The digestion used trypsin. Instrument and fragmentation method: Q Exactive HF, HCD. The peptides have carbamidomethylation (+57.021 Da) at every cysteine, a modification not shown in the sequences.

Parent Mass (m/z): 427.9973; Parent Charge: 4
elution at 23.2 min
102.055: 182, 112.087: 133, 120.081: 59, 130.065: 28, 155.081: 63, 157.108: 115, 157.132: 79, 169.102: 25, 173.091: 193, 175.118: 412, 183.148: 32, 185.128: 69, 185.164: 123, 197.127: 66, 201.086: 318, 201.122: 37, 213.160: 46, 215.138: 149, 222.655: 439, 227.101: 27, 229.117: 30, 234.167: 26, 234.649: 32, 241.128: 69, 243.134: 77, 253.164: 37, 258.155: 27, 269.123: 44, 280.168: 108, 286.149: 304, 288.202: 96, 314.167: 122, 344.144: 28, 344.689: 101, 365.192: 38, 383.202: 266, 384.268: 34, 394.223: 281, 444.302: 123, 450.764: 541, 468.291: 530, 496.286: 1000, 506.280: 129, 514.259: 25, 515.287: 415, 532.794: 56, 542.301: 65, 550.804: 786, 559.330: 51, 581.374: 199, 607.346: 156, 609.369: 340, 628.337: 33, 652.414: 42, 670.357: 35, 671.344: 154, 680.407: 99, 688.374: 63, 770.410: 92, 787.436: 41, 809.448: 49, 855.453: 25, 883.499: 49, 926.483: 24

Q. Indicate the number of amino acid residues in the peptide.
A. The peptide is 14 residues long.

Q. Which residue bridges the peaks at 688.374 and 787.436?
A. A residue mass of 99.068, that of valine (V), matches the observed gap of 99.062.

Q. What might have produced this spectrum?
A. REPLLAELVEDIRR
Posterior probability: 99%

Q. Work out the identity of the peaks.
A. 175.118 is y1, 444.302 is y3, 222.655 is y3 2+, 559.330 is y4, 280.168 is y4 2+, 688.374 is y5, 344.689 is y5 2+, 787.436 is y6, 394.223 is y6 2+, 450.764 is y7 2+, 515.287 is y8 2+, 550.804 is y9 2+, 607.346 is y10 2+, 286.149 is b2, 383.202 is b3, 496.286 is b4, 609.369 is b5, 680.407 is b6, 809.448 is b7, 157.108 is y1-H2O, 542.301 is y4-NH3, 670.357 is y5-H2O, 671.344 is y5-NH3, 770.410 is y6-NH3, 883.499 is y7-NH3, 506.280 is y8-H2O 2+, 269.123 is b2-NH3, 365.192 is b3-H2O, 258.155 is a2, 468.291 is a4, 581.374 is a5, 652.414 is a6, 157.132 is LA-CO internal, 173.091 is AE-CO internal, 185.128 is LA internal, 185.164 is LV-CO internal, 201.086 is AE internal, 201.122 is VE-CO internal, 213.160 is LV internal, 215.138 is EL-CO internal, 227.101 is EP internal, 229.117 is VE internal, 243.134 is EL internal, 344.144 is VED internal, 514.259 is EDIR internal, 102.055 is imm E, 112.087 is imm R-NH3

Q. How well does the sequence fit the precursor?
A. That is an error of -1.8 ppm, since the calculated m/z is 427.9981.